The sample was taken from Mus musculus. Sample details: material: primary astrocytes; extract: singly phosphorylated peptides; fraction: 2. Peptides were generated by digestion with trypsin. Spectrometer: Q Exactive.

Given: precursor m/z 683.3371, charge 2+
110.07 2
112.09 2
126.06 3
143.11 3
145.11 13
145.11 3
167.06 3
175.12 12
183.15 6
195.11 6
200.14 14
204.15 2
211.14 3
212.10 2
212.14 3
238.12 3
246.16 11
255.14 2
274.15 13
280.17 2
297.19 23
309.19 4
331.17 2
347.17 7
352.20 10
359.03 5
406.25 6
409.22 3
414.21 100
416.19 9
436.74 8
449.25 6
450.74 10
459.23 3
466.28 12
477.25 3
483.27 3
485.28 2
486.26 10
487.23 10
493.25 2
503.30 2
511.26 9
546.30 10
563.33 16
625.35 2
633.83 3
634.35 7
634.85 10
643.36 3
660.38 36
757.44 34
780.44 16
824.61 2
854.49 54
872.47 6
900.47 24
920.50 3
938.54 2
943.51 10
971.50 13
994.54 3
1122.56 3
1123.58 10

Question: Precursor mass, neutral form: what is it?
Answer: Neutral mass = 2 × (m/z − 1.00728) = 1364.660 Da.

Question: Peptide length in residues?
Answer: Number of residues: 11.

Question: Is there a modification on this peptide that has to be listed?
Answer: Yep: an iTRAQ 4-plex tag on the N-terminus and phosphorylation on T3.

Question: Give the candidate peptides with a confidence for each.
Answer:
1) [iTRAQ4plex]-EGT[Phospho]PPPPPPPR | firm

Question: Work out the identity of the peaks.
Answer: 175.12 is y1; 466.28 is y4; 563.33 is y5; 660.38 is y6; 757.44 is y7; 854.49 is y8; 274.15 is b1; 331.17 is b2; 255.14 is y2-NH3; 352.20 is y3-NH3; 449.25 is y4-NH3; 546.30 is y5-NH3; 643.36 is y6-NH3; 994.54 is y10-H3PO4; 414.21 is b3-H3PO4; 511.26 is b4-H3PO4; 246.16 is a1; 634.35 is precursor-H3PO4^2+; 195.11 is internal PP; 112.09 is R-NH3 immonium; 145.11 is intact tag; 634.85 is precursor-H3PO4^2+ 13C

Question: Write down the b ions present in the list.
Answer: b1 and b2.

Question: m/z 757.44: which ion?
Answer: Identity of m/z 757.44: y7 - the last 7 residues (PPPPPPR), charge 1+.